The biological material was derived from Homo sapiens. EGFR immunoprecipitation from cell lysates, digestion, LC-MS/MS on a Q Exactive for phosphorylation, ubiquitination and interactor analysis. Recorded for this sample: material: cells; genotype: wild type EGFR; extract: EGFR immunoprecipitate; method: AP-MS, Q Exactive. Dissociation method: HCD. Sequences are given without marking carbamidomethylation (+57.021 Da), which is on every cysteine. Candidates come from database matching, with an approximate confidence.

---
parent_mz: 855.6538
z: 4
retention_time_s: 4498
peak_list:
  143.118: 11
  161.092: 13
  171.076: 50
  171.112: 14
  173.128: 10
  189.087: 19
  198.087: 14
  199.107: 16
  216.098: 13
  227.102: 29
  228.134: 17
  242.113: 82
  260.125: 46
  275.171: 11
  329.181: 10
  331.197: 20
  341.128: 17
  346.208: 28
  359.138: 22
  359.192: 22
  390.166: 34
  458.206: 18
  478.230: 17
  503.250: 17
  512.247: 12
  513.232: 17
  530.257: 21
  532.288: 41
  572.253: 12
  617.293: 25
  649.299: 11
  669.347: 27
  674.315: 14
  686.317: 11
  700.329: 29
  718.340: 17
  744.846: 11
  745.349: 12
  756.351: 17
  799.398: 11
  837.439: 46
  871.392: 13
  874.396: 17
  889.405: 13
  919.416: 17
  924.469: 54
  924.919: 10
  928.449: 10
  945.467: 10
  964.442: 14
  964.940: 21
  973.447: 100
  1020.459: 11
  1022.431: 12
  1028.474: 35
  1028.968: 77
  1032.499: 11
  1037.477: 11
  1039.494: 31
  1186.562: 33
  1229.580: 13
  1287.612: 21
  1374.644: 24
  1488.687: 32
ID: STAVGNPEYLNTVQPTCVNSTFDSPAHWAQK [99%]
Mods: only the fixed ones; Chemical formula: C149H223N41O50S; Precursor error: -0.8 ppm; Explained intensity: 89%; Order not fixed by the main ion series: S1-T2, G5-N6, P7-E8, N11-V13, C17-V18, P25-A26, Q30-K31
Fragment annotation:
m/z 973.447: y17^2
m/z 242.113: b3-H2O
m/z 1028.968: y18-NH3^2
m/z 924.469: y8
m/z 171.076: b2-H2O
m/z 837.439: y7
m/z 260.125: b3
m/z 532.288: y4
m/z 1028.474: y18-H2O^2
m/z 390.166: internal PEY
m/z 1186.562: y10
m/z 1488.687: y13
m/z 1039.494: y9
m/z 227.102: internal PE
m/z 346.208: y3
m/z 669.347: y5
m/z 617.293: internal PEYLN
m/z 1374.644: y12
m/z 359.192: b4
m/z 359.138: internal PTC
m/z 964.940: y17-NH3^2
m/z 530.257: b6
m/z 1287.612: y11
m/z 331.197: a4
m/z 189.087: b2
m/z 458.206: internal PTCV
m/z 919.416: b9
m/z 513.232: b6-NH3
m/z 341.128: internal PTC-H2O
m/z 756.351: b8
m/z 228.134: internal LN
m/z 718.340: internal PEYLNT
m/z 503.250: internal PEYL
m/z 874.396: y15^2
m/z 199.107: internal PT
m/z 198.087: internal NT-H2O
m/z 171.112: internal AV
m/z 964.442: y17-H2O^2
m/z 1229.580: b12-H2O
m/z 216.098: internal NT
m/z 161.092: a2
m/z 572.253: internal PTCVN
m/z 745.349: y13^2 13C
m/z 512.247: b6-H2O
m/z 649.299: y17^3
m/z 744.846: y13^2
m/z 1037.477: y18^2
m/z 275.171: y2
m/z 143.118: internal AV-CO
m/z 1032.499: b10
m/z 924.919: y16^2
m/z 329.181: y3-NH3